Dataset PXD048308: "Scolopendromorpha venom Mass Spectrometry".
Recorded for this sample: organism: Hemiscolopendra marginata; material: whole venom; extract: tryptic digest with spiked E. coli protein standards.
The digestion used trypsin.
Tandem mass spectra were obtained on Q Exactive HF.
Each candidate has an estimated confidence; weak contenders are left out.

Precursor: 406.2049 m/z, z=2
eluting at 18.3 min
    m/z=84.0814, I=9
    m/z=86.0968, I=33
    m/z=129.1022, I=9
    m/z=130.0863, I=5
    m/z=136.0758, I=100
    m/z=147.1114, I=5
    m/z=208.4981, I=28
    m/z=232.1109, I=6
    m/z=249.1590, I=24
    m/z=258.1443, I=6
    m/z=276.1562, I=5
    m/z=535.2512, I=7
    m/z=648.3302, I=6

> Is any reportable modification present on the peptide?
Nope.

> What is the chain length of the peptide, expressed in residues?
Residue count: 7.

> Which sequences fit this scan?
YLMEGAK
Match confidence: almost certain

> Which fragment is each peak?
147.1114 -> y1+ | 535.2512 -> y5+ | 648.3302 -> y6+ | 129.1022 -> y1-H2O+ | 130.0863 -> y1-NH3+ | 258.1443 -> y3-NH3+ | 249.1590 -> a2+ | 84.0814 -> imm(K-NH3) | 86.0968 -> imm(L/I) | 136.0758 -> imm(Y)

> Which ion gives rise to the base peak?
m/z 136.0758 = imm(Y); the immonium ion of tyrosine.

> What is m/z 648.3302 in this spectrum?
The ion at m/z 648.3302 is y6+, corresponding to the last 6 residues (LMEGAK), charge 1+.